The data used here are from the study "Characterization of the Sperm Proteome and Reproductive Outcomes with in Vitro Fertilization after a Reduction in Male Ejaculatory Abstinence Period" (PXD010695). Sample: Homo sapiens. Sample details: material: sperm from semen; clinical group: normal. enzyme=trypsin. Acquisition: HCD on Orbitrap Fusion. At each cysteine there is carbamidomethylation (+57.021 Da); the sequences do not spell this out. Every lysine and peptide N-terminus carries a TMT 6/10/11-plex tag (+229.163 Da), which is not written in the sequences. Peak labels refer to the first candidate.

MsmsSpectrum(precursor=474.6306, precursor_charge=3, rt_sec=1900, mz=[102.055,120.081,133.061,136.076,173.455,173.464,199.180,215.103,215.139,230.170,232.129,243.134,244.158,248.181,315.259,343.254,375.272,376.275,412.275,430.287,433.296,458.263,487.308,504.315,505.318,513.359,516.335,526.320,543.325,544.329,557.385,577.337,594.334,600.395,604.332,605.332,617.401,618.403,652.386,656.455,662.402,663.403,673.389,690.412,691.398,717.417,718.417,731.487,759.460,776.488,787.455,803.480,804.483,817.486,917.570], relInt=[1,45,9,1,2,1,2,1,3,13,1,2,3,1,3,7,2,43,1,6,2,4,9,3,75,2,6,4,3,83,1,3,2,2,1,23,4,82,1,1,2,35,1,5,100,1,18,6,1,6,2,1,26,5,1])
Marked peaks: 376.275 = y1, 505.318 = y2, 618.403 = y3, 731.487 = y4, 343.254 = b1, 430.287 = b2, 544.329 = b3, 691.398 = b4, 804.483 = b5, 917.570 = b6, 487.308 = y2-H2O, 244.158 = y2-H2O(2+), 600.395 = y3-H2O, 412.275 = b2-H2O, 526.320 = b3-H2O, 673.389 = b4-H2O, 787.455 = b5-NH3, 315.259 = a1, 516.335 = a3, 663.403 = a4, 776.488 = a5, 215.139 = int LE-CO, 243.134 = int LE, 102.055 = imm(E), 120.081 = imm(F), 230.170 = tag ion
Proposed peptides:
1) ISNFLLEK (secure, 99%)
Mods: only the fixed ones
Backbone bonds with an ion: 7 of 7
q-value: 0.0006